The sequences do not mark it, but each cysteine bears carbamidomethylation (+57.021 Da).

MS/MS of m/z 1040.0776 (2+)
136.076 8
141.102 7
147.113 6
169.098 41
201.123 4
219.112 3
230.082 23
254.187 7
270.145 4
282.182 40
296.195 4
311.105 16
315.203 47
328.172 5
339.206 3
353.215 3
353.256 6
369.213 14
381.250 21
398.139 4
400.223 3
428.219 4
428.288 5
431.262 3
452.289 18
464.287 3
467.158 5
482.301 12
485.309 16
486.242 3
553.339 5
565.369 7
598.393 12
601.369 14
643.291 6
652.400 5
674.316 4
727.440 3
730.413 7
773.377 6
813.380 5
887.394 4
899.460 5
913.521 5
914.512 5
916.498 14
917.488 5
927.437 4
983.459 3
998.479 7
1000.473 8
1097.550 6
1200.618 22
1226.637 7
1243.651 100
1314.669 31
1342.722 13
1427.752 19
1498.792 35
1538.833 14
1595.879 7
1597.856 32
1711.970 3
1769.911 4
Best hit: VTPAIVALNGTEWEIGLPAK [0.99]
Intensity explained: 47% | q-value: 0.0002
Annotated peaks: 147.113 is y1, 315.203 is y3, 428.288 is y4, 485.309 is y5, 598.393 is y6, 727.440 is y7, 913.521 is y8, 1200.618 is y11, 1314.669 is y12, 1427.752 is y13, 1498.792 is y14, 1597.856 is y15, 201.123 is b2, 369.213 is b4, 482.301 is b5, 652.400 is b7, 464.287 is b5-H2O, 270.145 is TPA internal, 282.182 is PAI internal, 381.250 is PAIV internal, 452.289 is PAIVA internal, 565.369 is PAIVAL internal

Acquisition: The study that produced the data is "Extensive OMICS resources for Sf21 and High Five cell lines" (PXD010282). The study's record names Spodoptera frugiperda and Trichoplusia ni. The digestion used trypsin. The peak lists were processed by MaxQuant, which moves fragments of known charge to their 1+ m/z.